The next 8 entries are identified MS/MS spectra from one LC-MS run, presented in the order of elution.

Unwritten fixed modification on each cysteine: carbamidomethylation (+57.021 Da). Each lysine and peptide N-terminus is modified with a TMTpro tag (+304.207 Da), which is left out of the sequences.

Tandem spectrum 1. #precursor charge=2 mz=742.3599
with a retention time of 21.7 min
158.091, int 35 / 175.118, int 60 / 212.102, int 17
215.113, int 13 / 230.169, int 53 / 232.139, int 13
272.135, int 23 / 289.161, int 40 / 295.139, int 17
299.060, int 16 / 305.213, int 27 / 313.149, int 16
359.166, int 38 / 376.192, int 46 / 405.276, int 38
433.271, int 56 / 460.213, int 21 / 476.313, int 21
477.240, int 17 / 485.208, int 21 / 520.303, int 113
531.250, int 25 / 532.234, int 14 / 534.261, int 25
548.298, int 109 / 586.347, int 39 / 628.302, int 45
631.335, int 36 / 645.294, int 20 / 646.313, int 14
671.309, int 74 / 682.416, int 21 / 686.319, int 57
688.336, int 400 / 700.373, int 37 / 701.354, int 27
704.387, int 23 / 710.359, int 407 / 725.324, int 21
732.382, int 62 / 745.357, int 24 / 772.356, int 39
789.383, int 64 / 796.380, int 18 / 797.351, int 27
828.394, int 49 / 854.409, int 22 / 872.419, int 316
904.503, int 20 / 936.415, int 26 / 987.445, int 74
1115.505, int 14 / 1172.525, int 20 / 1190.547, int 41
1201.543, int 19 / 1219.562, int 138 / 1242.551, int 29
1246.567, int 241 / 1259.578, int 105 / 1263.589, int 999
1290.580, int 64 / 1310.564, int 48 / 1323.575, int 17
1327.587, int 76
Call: QDM(+15.99)TPGGTSGGR 0.99
Observed mass: 1482.705 Da
Interpreted peaks: 175.118 [y(1)+]; 232.139 [y(2)+]; 289.161 [y(3)+]; 376.192 [y(4)+]; 477.240 [y(5)+]; 534.261 [y(6)+]; 688.336 [y(8)+]; 789.383 [y(9)+]; 936.415 [y(10)+]; 433.271 [b(1)+]; 548.298 [b(2)+]; 796.380 [b(4)+]; 158.091 [y(1)-NH3+]; 215.113 [y(2)-NH3+]; 272.135 [y(3)-NH3+]; 359.166 [y(4)-NH3+]; 460.213 [y(5)-NH3+]; 671.309 [y(8)-NH3+]; 772.356 [y(9)-NH3+]; 872.419 [y(10)-CH4SO+]; 987.445 [y(11)-CH4SO+]; 631.335 [b(3)-CH4SO+]; 732.382 [b(4)-CH4SO+]; 405.276 [a(1)+]; 520.303 [a(2)+]; 710.359 [prec-CH4SO++]; 212.102 [internal-PGG]; 313.149 [internal-TPGG]; 305.213 [cleaved tag]

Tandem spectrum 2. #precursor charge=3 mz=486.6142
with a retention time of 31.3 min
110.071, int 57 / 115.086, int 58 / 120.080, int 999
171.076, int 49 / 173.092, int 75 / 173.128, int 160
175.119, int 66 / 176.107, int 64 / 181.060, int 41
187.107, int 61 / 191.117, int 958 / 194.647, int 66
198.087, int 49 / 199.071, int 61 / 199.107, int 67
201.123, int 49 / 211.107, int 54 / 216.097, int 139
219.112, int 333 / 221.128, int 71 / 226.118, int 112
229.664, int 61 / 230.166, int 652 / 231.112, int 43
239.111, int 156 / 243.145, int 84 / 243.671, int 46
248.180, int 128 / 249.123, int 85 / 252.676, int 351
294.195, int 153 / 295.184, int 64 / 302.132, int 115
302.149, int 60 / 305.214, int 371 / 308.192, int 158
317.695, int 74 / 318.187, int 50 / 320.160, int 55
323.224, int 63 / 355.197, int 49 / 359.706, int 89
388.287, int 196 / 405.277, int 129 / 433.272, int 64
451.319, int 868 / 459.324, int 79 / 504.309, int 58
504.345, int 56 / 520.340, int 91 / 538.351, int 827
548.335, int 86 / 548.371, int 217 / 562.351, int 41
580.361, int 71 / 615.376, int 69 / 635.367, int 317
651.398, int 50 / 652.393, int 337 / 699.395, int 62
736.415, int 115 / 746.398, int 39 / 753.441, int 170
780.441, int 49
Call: ASTAMGSPK 0.90
Protein match: Tenascin (Tnc, Q148T5)
Observed mass: 1456.821 Da
Interpreted peaks: 451.319 [y(1)+]; 548.371 [y(2)+]; 635.367 [b(4)+]; 305.214 [cleaved tag]

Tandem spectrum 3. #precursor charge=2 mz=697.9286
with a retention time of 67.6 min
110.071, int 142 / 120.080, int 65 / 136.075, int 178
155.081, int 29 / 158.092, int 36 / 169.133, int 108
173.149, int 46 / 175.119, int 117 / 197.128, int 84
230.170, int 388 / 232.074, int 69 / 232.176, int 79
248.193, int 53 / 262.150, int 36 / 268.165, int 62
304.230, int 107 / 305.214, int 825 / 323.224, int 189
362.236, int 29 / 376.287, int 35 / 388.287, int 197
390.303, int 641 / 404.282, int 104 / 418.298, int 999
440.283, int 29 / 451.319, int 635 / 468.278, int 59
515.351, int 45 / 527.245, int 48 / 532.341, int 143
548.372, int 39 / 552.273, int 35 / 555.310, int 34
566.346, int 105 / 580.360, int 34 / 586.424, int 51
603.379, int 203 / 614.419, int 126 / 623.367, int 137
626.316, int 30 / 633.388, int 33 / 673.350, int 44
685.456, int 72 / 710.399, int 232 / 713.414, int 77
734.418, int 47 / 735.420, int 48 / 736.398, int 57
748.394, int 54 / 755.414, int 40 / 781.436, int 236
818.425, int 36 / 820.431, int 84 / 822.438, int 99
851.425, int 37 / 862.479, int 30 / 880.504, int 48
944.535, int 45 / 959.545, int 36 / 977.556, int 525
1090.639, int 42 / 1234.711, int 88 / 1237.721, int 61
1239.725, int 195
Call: LPVASGDK 0.99
Protein match: Cyclin-T1 (Ccnt1, Q9QWV9)
Observed mass: 1393.843 Da
Interpreted peaks: 451.319 [y(1)+]; 566.346 [y(2)+]; 623.367 [y(3)+]; 710.399 [y(4)+]; 781.436 [y(5)+]; 880.504 [y(6)+]; 977.556 [y(7)+]; 418.298 [b(1)+]; 515.351 [b(2)+]; 614.419 [b(3)+]; 685.456 [b(4)+]; 944.535 [b(7)+]; 959.545 [y(7)-H2O+]; 390.303 [a(1)+]; 586.424 [a(3)+]; 169.133 [internal-PV-CO]; 197.128 [internal-PV]; 268.165 [internal-PVA]; 527.245 [internal-PVASGD]; 305.214 [cleaved tag]

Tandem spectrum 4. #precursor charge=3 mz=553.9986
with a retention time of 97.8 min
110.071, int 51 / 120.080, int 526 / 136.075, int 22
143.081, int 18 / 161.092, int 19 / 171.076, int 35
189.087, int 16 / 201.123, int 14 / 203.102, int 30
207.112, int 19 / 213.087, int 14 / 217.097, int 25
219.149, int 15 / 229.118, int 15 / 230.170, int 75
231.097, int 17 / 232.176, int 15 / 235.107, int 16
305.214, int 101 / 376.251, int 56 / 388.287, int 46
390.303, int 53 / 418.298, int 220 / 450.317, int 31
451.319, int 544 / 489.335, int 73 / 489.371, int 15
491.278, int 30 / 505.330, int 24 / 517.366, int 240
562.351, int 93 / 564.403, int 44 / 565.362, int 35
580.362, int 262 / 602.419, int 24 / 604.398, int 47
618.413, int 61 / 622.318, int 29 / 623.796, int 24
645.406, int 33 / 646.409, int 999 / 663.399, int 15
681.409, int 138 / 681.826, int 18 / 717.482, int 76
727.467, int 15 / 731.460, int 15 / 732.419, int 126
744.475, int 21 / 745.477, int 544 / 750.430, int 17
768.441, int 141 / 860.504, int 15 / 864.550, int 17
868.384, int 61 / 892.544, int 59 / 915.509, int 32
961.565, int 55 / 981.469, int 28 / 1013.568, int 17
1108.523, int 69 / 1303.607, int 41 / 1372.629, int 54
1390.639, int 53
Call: LVEVFSTEK 0.99
Protein match: Calpain-6 (Capn6, O35646)
Observed mass: 1658.974 Da
Interpreted peaks: 451.319 [y(1)+]; 580.362 [y(2)+]; 681.409 [y(3)+]; 768.441 [y(4)+]; 915.509 [y(5)+]; 418.298 [b(1)+]; 517.366 [b(2)+]; 646.409 [b(3)+]; 745.477 [b(4)+]; 892.544 [b(5)+]; 562.351 [y(2)-H2O+]; 663.399 [y(3)-H2O+]; 750.430 [y(4)-H2O+]; 727.467 [b(4)-H2O+]; 961.565 [b(6)-H2O+]; 390.303 [a(1)+]; 489.371 [a(2)+]; 618.413 [a(3)+]; 717.482 [a(4)+]; 864.550 [a(5)+]; 161.092 [internal-ST-CO]; 171.076 [internal-ST-H2O]; 189.087 [internal-ST]; 201.123 [internal-VE-CO]; 203.102 [internal-TE-CO]; 207.112 [internal-FS-CO]; 213.087 [internal-TE-H2O]; 217.097 [internal-FS-H2O]; 229.118 [internal-VE]; 231.097 [internal-TE]; 235.107 [internal-FS]; 120.080 [F immonium]; 305.214 [cleaved tag]

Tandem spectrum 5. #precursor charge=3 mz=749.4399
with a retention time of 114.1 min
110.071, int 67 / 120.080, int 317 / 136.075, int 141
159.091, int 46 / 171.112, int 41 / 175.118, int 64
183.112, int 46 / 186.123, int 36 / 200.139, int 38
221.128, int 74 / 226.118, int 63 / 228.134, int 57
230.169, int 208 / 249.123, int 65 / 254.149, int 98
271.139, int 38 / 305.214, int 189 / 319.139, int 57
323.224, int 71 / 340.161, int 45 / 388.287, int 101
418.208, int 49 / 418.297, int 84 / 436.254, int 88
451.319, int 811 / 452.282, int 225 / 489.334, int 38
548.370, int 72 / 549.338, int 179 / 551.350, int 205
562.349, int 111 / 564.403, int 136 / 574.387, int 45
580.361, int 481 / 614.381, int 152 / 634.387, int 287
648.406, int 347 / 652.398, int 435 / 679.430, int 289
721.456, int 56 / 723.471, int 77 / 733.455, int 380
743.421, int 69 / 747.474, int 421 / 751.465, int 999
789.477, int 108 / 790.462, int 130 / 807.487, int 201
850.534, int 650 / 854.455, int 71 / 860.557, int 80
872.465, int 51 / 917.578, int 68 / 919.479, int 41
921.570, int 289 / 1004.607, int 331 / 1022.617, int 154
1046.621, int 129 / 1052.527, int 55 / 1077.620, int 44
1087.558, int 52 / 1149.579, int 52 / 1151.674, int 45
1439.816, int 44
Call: FVTVVATFGNVQVEK 0.99
Protein match: Complement C3 (C3, Q2UVX4)
Observed mass: 2245.298 Da
Interpreted peaks: 451.319 [y(1)+]; 580.361 [y(2)+]; 679.430 [y(3)+]; 807.487 [y(4)+]; 1077.620 [y(7)+]; 452.282 [b(1)+]; 551.350 [b(2)+]; 652.398 [b(3)+]; 751.465 [b(4)+]; 850.534 [b(5)+]; 921.570 [b(6)+]; 1022.617 [b(7)+]; 1439.816 [b(11)+]; 562.349 [y(2)-H2O+]; 789.477 [y(4)-H2O+]; 790.462 [y(4)-NH3+]; 634.387 [b(3)-H2O+]; 733.455 [b(4)-H2O+]; 1004.607 [b(7)-H2O+]; 1151.674 [b(8)-H2O+]; 723.471 [a(4)+]; 171.112 [internal-VA]; 200.139 [internal-VQ-CO]; 221.128 [internal-TF-CO]; 228.134 [internal-VQ]; 249.123 [internal-TF]; 271.139 [internal-GNV]; 319.139 [internal-FGN]; 418.208 [internal-FGNV]; 120.080 [F immonium]; 305.214 [cleaved tag]

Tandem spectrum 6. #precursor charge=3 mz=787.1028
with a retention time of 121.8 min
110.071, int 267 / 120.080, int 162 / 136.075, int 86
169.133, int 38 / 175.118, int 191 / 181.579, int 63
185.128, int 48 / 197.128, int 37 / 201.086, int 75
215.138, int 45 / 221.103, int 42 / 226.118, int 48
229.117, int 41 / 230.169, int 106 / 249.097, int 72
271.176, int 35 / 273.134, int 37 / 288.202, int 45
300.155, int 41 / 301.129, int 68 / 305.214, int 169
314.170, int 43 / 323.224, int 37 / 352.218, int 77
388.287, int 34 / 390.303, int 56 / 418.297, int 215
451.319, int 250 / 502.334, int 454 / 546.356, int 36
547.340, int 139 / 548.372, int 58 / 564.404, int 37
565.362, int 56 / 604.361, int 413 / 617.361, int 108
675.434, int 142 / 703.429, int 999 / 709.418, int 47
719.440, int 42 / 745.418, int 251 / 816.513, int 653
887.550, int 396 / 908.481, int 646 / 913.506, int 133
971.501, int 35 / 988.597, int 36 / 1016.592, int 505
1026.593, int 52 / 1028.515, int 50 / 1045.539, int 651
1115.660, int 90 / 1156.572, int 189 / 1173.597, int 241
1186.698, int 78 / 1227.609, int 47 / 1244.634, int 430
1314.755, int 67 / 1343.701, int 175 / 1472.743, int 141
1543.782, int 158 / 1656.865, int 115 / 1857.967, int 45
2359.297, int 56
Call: LEGVLAEVAQHYQDTLIR 0.99
Protein match: Ras GTPase-activating-like protein IQGAP1 (Iqgap1, Q9JKF1)
Observed mass: 2358.287 Da
Interpreted peaks: 175.118 [y(1)+]; 288.202 [y(2)+]; 502.334 [y(4)+]; 617.361 [y(5)+]; 745.418 [y(6)+]; 908.481 [y(7)+]; 1045.539 [y(8)+]; 1173.597 [y(9)+]; 1244.634 [y(10)+]; 1343.701 [y(11)+]; 1472.743 [y(12)+]; 1543.782 [y(13)+]; 1656.865 [y(14)+]; 971.501 [y(17)++]; 418.297 [b(1)+]; 547.340 [b(2)+]; 604.361 [b(3)+]; 703.429 [b(4)+]; 816.513 [b(5)+]; 887.550 [b(6)+]; 1016.592 [b(7)+]; 1115.660 [b(8)+]; 1186.698 [b(9)+]; 1314.755 [b(10)+]; 1857.967 [b(14)+]; 271.176 [y(2)-NH3+]; 1028.515 [y(8)-NH3+]; 1156.572 [y(9)-NH3+]; 1227.609 [y(10)-NH3+]; 390.303 [a(1)+]; 675.434 [a(4)+]; 988.597 [a(7)+]; 2359.297 [prec+]; 185.128 [internal-LA]; 197.128 [internal-TL-H2O]; 201.086 [internal-AE]; 215.138 [internal-TL]; 229.117 [internal-EV]; 273.134 [internal-HY-CO]; 300.155 [internal-AEV]; 301.129 [internal-HY]; 314.170 [internal-LAE]; 110.071 [H immonium]; 136.075 [Y immonium]; 305.214 [cleaved tag]

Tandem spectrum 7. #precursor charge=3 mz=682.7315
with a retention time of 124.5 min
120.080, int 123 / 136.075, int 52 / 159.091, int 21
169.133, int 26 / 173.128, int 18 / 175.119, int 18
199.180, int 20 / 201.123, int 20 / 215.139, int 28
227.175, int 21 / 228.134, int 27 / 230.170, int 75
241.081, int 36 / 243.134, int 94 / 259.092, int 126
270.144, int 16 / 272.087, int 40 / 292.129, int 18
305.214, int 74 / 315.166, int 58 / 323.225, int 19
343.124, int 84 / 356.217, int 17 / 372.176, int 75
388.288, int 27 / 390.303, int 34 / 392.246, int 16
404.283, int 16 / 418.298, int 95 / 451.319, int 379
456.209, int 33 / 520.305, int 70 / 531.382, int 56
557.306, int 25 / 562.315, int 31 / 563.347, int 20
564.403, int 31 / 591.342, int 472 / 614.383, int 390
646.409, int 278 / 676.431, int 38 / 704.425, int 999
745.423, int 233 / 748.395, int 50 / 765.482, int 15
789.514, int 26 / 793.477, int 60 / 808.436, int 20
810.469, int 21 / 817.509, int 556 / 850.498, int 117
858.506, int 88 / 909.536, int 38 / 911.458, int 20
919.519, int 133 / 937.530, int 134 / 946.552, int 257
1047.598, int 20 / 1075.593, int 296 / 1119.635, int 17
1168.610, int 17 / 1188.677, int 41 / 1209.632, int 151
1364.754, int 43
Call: SQALIEELLMYK 0.99
Protein match: Regulation of nuclear pre-mRNA domain-containing protein 2 (Rprd2, Q6NXI6)
Observed mass: 2045.173 Da
Interpreted peaks: 451.319 [y(1)+]; 614.383 [y(2)+]; 745.423 [y(3)+]; 858.506 [y(4)+]; 392.246 [b(1)+]; 520.305 [b(2)+]; 591.342 [b(3)+]; 704.425 [b(4)+]; 817.509 [b(5)+]; 946.552 [b(6)+]; 1075.593 [b(7)+]; 1188.677 [b(8)+]; 563.347 [a(3)+]; 676.431 [a(4)+]; 789.514 [a(5)+]; 1047.598 [a(7)+]; 199.180 [internal-LI-CO]; 215.139 [internal-IE-CO]; 227.175 [internal-LI]; 241.081 [internal-EE-H2O]; 243.134 [internal-IE]; 259.092 [internal-EE]; 356.217 [internal-LIE]; 372.176 [internal-IEE]; 136.075 [Y immonium]; 305.214 [cleaved tag]

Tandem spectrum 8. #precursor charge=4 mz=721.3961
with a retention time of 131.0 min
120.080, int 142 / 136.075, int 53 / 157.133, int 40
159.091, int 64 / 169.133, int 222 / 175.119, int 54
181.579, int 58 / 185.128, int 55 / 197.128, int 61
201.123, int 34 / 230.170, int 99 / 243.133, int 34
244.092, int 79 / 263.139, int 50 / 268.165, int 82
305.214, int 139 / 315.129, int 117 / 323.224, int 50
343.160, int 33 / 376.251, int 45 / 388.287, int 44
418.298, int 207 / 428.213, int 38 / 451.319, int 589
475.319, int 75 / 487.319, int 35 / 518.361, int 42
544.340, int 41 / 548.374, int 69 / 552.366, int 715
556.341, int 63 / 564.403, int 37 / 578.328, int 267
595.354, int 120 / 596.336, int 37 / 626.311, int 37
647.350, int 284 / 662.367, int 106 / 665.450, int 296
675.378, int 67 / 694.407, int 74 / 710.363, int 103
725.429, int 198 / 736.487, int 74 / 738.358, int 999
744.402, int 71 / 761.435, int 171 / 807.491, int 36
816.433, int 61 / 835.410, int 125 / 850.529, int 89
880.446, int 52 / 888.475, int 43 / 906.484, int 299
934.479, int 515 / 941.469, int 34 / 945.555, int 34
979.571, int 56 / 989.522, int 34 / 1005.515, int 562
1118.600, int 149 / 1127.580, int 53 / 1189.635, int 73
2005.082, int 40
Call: LCCPVALAQDVTGTLENALTK 0.99
Protein match: Conserved oligomeric Golgi complex subunit 8 (Cog8, Q9JJA2)
Observed mass: 2881.555 Da
Interpreted peaks: 451.319 [y(1)+]; 552.366 [y(2)+]; 665.450 [y(3)+]; 736.487 [y(4)+]; 850.529 [y(5)+]; 979.571 [y(6)+]; 418.298 [b(1)+]; 578.328 [b(2)+]; 738.358 [b(3)+]; 835.410 [b(4)+]; 934.479 [b(5)+]; 1005.515 [b(6)+]; 1118.600 [b(7)+]; 1189.635 [b(8)+]; 710.363 [a(3)+]; 906.484 [a(5)+]; 157.133 [internal-AL-CO]; 169.133 [internal-PV-CO]; 185.128 [internal-AL]; 197.128 [internal-PV]; 201.123 [internal-VT]; 243.133 [internal-LE]; 244.092 [internal-QD]; 268.165 [internal-PVA]; 315.129 [internal-AQD]; 343.160 [internal-QDV]; 428.213 [internal-LAQD]; 305.214 [cleaved tag]

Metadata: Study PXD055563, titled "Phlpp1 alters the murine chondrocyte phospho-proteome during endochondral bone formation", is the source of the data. Species: Mus musculus. The sample: material: chondrocytes; extract: total protein (unenriched); fraction: 12. The digesting enzyme was trypsin. These spectra were measured on Orbitrap Fusion Lumos.